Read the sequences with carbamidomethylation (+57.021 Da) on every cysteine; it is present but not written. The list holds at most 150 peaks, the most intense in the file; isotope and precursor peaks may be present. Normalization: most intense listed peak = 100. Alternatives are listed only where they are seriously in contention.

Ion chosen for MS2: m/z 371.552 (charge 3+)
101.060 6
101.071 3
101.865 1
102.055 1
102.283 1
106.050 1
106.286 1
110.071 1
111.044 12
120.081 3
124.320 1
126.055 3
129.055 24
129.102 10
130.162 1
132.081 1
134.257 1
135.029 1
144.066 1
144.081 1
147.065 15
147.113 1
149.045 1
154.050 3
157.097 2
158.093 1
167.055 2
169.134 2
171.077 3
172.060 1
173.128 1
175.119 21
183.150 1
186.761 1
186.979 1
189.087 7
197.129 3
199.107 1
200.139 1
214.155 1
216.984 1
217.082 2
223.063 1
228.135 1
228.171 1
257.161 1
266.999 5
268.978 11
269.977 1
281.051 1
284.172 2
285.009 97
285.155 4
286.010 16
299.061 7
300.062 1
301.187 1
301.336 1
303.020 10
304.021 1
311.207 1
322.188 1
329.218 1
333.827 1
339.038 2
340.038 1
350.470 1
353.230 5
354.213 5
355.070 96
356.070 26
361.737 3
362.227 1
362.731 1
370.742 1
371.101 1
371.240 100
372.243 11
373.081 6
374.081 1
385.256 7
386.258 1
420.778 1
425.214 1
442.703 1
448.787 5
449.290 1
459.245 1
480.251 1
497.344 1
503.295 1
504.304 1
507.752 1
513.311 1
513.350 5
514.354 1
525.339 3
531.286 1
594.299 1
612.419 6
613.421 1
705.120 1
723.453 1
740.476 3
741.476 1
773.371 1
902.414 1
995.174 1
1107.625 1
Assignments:
m/z 101.071: Q immonium
m/z 102.055: E immonium
m/z 158.093: y1-NH3+
m/z 175.119: y1+
m/z 189.087: a2+
m/z 217.082: b2+
m/z 362.227: y6-NH3++
m/z 385.256: y3+
m/z 386.258: y3+ iso1
m/z 448.787: y8++
m/z 449.290: y8++ iso1
m/z 504.304: y9-H2O++
m/z 513.311: y9++
m/z 513.350: y4+
m/z 514.354: y4+ iso1
m/z 612.419: y5+
m/z 613.421: y5+ iso1
m/z 723.453: y6-NH3+
m/z 740.476: y6+
m/z 741.476: y6+ iso1
Candidates:
* SEGVQVKPLR 90%
Elemental formula: C48H85N15O15
Calculated mass: 1111.6350 Da
Bond coverage: 7 of 9
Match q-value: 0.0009
Measured neutral mass: 1111.634 Da
Residues the ladder does not order: G3-V4, P8-L9

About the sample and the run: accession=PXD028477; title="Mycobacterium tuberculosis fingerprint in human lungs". Organisms in this study: Homo sapiens and Mycobacterium tuberculosis H37Rv. Proof-of-concept study testing whether pulmonary tuberculosis can be diagnosed from exhaled breath condensate (EBC) by detecting Mycobacterium tuberculosis lipids, lipoarabinomannan and proteins. Label-free proteomics compared individual EBCs from smear-positive adult TB patients and culture- or smear-positive children with healthy adults, healthy children and adults with bacterial pneumonia, and followed some children during anti-TB treatment. Digestion was done with trypsin. Spectra were acquired on Q Exactive HF-X.